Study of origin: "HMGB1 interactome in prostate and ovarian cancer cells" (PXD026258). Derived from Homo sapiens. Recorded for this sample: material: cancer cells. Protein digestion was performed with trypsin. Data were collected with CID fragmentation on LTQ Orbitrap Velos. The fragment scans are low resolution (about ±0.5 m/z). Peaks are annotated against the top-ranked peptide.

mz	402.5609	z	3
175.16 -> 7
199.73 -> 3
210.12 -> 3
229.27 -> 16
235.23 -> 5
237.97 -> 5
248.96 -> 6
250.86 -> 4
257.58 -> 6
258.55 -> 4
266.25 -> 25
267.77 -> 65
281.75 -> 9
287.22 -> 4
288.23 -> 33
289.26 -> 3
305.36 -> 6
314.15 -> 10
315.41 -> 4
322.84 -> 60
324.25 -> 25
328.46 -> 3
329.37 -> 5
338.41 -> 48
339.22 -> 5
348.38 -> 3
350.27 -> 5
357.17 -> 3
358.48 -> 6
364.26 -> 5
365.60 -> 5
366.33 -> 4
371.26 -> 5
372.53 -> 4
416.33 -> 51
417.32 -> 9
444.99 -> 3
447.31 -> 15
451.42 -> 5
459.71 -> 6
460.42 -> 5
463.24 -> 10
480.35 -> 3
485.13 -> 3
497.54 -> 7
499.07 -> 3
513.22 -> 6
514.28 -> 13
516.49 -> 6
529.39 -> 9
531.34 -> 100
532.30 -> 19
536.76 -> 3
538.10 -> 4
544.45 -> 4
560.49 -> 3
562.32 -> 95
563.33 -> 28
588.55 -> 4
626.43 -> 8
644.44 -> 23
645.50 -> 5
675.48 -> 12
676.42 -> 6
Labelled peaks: y1 at 175.16; b5^2 at 281.75; y2 at 288.23; y5^2 at 322.84; y3 at 416.33; y3 13C at 417.32; a4 at 447.31; b5 at 562.32; b5 13C at 563.33; y5 at 644.44; y5 13C at 645.50
Call: FLITSNNQLR
How sure: 99%
Molecular formula: C53H88N16O16
Precursor error: +3.7 ppm
Intensity explained: 38%
Bond coverage: 4 of 9
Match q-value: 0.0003
Stretches of unproven order: F1-S5